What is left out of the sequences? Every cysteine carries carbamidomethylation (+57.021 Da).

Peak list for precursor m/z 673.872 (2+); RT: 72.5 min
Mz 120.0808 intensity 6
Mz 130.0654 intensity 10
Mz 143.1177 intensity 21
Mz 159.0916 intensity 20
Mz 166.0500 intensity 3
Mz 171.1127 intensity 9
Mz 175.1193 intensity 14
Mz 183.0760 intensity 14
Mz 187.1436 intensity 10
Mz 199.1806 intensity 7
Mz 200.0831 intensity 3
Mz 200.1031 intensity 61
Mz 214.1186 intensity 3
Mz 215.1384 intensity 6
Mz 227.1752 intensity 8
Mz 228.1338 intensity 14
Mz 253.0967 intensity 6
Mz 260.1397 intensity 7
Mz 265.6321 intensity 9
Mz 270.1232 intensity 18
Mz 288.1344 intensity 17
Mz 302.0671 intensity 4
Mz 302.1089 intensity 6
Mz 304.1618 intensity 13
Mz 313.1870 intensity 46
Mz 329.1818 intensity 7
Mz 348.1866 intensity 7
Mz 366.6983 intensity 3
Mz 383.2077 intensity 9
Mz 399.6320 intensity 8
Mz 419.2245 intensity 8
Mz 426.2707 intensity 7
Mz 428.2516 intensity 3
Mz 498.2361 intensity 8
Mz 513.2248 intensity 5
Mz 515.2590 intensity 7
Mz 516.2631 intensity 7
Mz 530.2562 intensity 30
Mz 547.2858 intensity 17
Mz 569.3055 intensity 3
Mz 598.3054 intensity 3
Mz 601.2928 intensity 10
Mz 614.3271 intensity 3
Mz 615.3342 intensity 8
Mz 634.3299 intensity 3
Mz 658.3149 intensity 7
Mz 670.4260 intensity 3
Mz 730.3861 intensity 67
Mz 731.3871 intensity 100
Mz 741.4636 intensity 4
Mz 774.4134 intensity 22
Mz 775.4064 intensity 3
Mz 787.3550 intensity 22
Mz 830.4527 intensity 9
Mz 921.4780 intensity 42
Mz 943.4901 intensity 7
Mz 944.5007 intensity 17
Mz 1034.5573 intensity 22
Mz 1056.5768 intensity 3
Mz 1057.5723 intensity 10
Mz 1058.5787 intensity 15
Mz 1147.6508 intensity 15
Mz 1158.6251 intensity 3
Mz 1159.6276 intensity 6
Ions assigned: 120.08 [imm(F)], 183.08 [b2-NH3], 200.10 [b2], 265.63 [y7-NH3^2], 313.19 [b3], 348.19 [y4], 419.22 [y5], 426.27 [b4], 530.26 [y7-NH3], 547.29 [y7], 658.31 [y8-NH3], 774.41 [y9], 921.48 [y10], 1034.56 [y11], 1056.58 [b11], 1147.65 [y12]
Proposed peptides: {"AQLLFVQGAAGSGK": 0.99}
PTMs: none
Molecular formula: C60H99N17O18
Monoisotopic mass: 1345.7354 Da
Explained intensity: 36%
Cleavages seen: 8 of 13
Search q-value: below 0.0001
From protein: ATP-dependent DNA helicase (BSQ49_01095, A0A3S6QM28)
Residues whose order the peaks leave open: A1-Q2, V6-Q7, G8-A9, S12-K14

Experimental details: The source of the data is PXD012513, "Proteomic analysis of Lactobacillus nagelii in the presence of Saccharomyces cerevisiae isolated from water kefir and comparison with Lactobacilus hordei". Proteins were subjected to digestion with trypsin. How were the spectra acquired? On Q Exactive HF, using HCD.